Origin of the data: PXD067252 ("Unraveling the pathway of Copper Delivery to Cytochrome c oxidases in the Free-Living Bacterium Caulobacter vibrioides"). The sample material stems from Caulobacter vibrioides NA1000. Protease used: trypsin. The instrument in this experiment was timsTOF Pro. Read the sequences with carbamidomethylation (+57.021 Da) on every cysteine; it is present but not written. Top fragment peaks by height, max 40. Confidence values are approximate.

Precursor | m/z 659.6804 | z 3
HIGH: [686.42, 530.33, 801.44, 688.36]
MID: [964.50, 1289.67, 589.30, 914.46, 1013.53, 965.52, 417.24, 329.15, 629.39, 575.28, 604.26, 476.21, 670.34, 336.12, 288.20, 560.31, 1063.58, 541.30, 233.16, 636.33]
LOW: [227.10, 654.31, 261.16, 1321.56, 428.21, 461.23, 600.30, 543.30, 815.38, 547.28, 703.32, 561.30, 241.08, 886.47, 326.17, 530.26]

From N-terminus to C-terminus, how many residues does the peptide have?
17 residues.

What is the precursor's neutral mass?
Computed: 1976.019 Da. Method: (m/z − 1.00728) × 3.

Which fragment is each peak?
y2 +IR: 288.20
y3 +E: 417.24
y4 +I: 530.33
y5 +V: 629.39
y6 +G: 686.42
y7 +D: 801.44
y8 +Y: 964.50
y9 +V: 1063.58
y11 +PE: 1289.67
b2 +LF: 261.16
b5 +AQE: 589.30
b6 +V: 688.36
b8 +PE: 914.46
b9 +V: 1013.53
y11-H2O++: 636.33
a2: 233.16
a5: 561.30
a8: 886.47
PE internal: 227.10
EVP internal: 326.17
AQE internal: 329.15
YDG internal: 336.12
AQEV internal: 428.21
FAQE internal: 476.21
PEVYD internal: 604.26

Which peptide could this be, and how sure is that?
LFAQEVPEVYDGVIEIR (secure, 99%)

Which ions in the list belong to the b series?
b2, b5, b6, b8 and b9.

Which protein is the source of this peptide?
Transcription termination/antitermination protein NusA (nusA, A0A0H3C3M7), residues 217 to 233.

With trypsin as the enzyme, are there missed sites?
No, none.

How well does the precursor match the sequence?
m/z (calc) = 659.6824; error = -3.1 ppm.